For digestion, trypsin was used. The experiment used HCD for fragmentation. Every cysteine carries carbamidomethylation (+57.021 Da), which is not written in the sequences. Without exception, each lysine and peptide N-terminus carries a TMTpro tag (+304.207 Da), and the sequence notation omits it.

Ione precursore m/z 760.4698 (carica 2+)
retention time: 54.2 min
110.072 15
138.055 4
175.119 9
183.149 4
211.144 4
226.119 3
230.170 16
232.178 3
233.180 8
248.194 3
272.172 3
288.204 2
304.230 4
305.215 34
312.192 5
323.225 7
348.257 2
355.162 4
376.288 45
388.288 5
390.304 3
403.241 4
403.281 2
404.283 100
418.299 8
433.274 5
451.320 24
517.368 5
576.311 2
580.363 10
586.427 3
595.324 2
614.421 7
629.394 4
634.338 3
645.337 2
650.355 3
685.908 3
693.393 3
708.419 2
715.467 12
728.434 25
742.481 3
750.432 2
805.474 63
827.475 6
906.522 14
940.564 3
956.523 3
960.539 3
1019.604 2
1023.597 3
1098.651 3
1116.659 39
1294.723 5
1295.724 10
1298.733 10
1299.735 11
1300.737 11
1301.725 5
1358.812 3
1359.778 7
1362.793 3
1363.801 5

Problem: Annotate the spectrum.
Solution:
451.320  y1 +K
580.363  y2 +E
708.419  y3 +Q
805.474  y4 +P
403.241  y4 2+
906.522  y5 +T
1019.604  y6 +L
1116.659  y7 +P
404.283  b1 +V
614.421  b3 +PL
715.467  b4 +T
1098.651  y7-H2O
376.288  a1
586.427  a3
183.149  internal PL-CO
211.144  internal PL
226.119  internal PQ
312.192  internal PLT
355.162  internal PQE
305.215  intact tag

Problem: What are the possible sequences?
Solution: VPLTPQEK
How sure: 99%

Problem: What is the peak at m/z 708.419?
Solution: m/z 708.419 is labelled y3, which refers to the last 3 residues (QEK), charge 1+.

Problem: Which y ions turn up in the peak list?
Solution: y1, y2, y3, y4, y5, y6 and y7.

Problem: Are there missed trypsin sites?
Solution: Zero.